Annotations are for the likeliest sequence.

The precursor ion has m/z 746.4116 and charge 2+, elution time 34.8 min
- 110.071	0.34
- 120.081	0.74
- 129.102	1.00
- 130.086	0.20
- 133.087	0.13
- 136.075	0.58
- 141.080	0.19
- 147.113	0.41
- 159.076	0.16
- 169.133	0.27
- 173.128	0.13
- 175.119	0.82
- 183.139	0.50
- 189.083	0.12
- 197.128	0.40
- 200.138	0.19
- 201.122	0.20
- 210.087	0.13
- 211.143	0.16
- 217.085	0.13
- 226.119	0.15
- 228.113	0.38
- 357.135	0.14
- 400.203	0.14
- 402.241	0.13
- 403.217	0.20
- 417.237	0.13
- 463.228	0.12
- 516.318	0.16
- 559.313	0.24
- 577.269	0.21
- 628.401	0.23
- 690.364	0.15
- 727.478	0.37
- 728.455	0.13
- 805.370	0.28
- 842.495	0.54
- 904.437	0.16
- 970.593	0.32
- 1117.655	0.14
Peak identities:
175.119: y1
402.241: y3
628.401: y5
727.478: y6
842.495: y7
970.593: y8
1117.655: y9
159.076: b2
357.135: b4-H2O
120.081: imm F
Sequence: ASSEFKDVLLNLR, confident, 99%
Mods: none
Elemental formula: C66H110N18O21
Theoretical neutral mass: 1490.8093 Da
Precursor error: -0.4 ppm
Protein: Wolframin (Wfs1, P56695)
Organism: Mus musculus
Measured neutral mass: 1490.809 Da

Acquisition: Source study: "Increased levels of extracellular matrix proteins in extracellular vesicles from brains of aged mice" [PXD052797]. The material is from Mus musculus. The sample: strain: C57BL/6J; material: brain extracellular vesicles. Cleavage enzyme: trypsin. The mass spectrometer was Q Exactive HF.